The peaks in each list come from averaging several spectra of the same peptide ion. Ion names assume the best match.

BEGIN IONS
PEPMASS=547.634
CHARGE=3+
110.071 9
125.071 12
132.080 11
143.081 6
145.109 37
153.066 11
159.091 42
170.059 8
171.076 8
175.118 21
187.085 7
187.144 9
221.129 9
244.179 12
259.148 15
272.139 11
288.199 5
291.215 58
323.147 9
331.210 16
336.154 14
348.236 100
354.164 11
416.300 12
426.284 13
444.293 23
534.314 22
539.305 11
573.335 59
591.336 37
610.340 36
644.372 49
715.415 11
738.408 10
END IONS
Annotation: 291.215 y1 +K(+144.10) | 348.236 y2 +G | 534.314 y3 +W | 591.336 y4 +G | 738.408 y5 +F | 244.179 b1 +(+144.10)-V | 331.210 b2 +S | 444.293 b3 +I | 573.335 b4 +E | 644.372 b5 +A | 715.415 b6 +A | 259.148 y3-NH3^2 | 426.284 b3-H2O | 416.300 a3 | 143.081 int AA | 336.154 int STF | 159.091 imm(W) | 145.109 cleaved tag
Sequences that fit:
1. (+144.10)-VSIEAASTFGWGK(+144.10): 0.99
PTMs: an iTRAQ 4-plex tag on the N-terminus and an iTRAQ 4-plex tag on K13
Intensity explained: 74%
Organism: Arabidopsis thaliana
Stretches of unproven order: S7-T8

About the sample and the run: Source organism: Arabidopsis thaliana. The fragmentation method was HCD.